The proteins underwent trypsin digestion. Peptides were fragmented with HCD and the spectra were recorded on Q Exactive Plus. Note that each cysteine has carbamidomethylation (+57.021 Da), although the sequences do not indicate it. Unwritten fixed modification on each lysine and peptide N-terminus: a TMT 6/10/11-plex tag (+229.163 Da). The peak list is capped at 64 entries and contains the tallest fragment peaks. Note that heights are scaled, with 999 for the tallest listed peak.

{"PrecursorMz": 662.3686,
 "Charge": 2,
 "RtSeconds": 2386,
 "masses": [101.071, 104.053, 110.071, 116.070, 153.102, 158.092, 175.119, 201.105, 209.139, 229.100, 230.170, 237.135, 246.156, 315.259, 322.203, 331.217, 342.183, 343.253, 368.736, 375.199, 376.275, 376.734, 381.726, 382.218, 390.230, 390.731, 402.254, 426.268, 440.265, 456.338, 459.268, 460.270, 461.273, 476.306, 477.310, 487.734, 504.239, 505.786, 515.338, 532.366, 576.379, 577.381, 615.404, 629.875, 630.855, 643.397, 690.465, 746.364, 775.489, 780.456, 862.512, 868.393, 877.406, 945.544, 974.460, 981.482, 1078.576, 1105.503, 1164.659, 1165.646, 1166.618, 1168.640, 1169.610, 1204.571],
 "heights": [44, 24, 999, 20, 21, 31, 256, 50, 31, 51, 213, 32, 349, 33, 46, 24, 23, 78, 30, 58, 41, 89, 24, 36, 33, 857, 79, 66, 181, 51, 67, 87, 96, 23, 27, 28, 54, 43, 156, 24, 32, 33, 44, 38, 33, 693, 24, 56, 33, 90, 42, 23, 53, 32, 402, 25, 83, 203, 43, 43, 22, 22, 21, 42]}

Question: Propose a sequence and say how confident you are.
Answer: IIYGVMGDAR
Assignment confidence: very high, 99%

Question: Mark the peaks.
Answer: 175.119 y1 +R | 246.156 y2 +A | 868.393 y8 | 981.482 y9 +I | 343.253 b1 +I | 456.338 b2 +I | 775.489 b5 +YGV | 1078.576 b8 +MGD | 158.092 y1-NH3 | 945.544 b7-H2O | 315.259 a1 | 104.053 M immonium | 230.170 intact tag
Likely also present: TAIQHVMPMLEEAER (3+), giving 375.199 y3 | 402.254 b2 | 504.239 y4 | 515.338 b3 | 643.397 b4 | 746.364 y6 | 780.456 b5 | 877.406 y7 | 974.460 y8 | 1105.503 y9 | 1204.571 y10